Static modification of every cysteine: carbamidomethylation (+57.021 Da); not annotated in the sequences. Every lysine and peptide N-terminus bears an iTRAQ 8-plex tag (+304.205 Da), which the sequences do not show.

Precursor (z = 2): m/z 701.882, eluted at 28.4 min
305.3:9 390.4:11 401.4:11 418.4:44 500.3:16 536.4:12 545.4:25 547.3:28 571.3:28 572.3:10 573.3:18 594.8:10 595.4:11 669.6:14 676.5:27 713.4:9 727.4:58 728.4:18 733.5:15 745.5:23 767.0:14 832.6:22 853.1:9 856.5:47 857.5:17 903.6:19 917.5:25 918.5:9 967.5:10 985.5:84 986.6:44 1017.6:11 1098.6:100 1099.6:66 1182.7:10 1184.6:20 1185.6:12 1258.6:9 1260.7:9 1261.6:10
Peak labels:
- 985.5: y10+
- 727.4: y8+
- 856.5: y9+
- 986.6: y10+ 13C
- 418.4: b1+
- 547.3: b2+
- 571.3: y6+
- 676.5: b3+
- 832.6: b5+
- 903.6: b6+
- 728.4: y8+ 13C
- 857.5: y9+ 13C
- 500.3: y5+
- 733.5: b4+
- 1017.6: b8+
- 390.4: a1+
- 572.3: y6+ 13C
- 967.5: y10-H2O+
Best candidate: LEEGVAGGPNR
Confidence: 0.99
PTMs: only the fixed ones
Molecular formula: C52[13C]7H99N18[15N]O20
Theoretical neutral mass: 1401.7519 Da
Bond coverage: 7 of 10
Measured neutral mass: 1401.749 Da

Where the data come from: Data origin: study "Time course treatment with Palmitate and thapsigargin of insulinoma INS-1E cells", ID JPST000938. The sample was sourced from Rattus rattus. Sample conditions: material: INS-1E insulinoma cells; strain: INS-1E. Proteolytic enzyme: trypsin. Mass spectrometer LTQ Orbitrap Velos, fragmentation CID. Fragments were measured at unit resolution, so match them within 0.5 m/z.